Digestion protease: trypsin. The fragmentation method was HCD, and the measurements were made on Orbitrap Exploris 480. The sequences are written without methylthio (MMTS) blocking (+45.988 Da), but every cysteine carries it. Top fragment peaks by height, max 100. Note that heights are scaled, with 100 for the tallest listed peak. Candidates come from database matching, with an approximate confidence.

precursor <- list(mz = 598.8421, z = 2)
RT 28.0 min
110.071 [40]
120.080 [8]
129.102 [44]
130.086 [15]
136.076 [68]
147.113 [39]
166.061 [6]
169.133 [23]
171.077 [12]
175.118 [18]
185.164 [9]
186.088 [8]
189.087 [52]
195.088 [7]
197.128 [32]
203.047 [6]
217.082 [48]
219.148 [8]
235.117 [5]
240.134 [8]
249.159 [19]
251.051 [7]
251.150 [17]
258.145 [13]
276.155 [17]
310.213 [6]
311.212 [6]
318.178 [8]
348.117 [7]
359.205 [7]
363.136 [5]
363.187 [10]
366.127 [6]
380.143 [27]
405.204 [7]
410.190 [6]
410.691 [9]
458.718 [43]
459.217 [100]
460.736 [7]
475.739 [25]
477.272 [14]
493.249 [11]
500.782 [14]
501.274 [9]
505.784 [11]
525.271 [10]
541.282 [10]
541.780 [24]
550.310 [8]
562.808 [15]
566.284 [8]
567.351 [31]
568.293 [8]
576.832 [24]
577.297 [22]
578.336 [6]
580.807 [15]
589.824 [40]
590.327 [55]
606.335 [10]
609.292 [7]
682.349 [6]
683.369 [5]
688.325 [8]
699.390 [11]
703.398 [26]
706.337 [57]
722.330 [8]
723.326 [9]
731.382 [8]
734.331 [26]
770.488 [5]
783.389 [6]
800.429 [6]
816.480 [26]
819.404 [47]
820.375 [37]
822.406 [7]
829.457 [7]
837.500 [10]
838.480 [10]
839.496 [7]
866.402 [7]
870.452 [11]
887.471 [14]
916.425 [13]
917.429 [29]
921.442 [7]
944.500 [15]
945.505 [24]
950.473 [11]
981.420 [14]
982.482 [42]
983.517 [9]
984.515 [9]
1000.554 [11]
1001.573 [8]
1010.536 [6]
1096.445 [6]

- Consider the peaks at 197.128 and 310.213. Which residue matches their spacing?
  The residue mass of leucine or isoleucine (L/I) is 113.084, which matches the gap of 113.085.

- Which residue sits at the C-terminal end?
  R = arginine.

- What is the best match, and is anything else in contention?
  - PVLSTPSRPSR	0.99

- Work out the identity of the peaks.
  590.327 precursor-NH3^2+ | 197.128 b2 | 169.133 a2 | 175.118 y1 | 500.782 y9^2+ | 887.471 y8 | 1000.554 y9 | 699.390 y6 | 870.452 y8-NH3 | 838.480 b8 | 984.515 y9-NH3 iso1 | 983.517 y9-NH3 | 550.310 y10^2+ | 359.205 y3 | 310.213 b3 | 800.429 y7
Probable second peptide in the scan: SEYIETASGNK, 2+, precursor 599.79. Ions: 147.113 y1 | 217.082 b2 | 318.178 y3 | 380.143 b3 | 577.297 y6 | 706.337 y7 | 723.326 b6 | 982.482 y9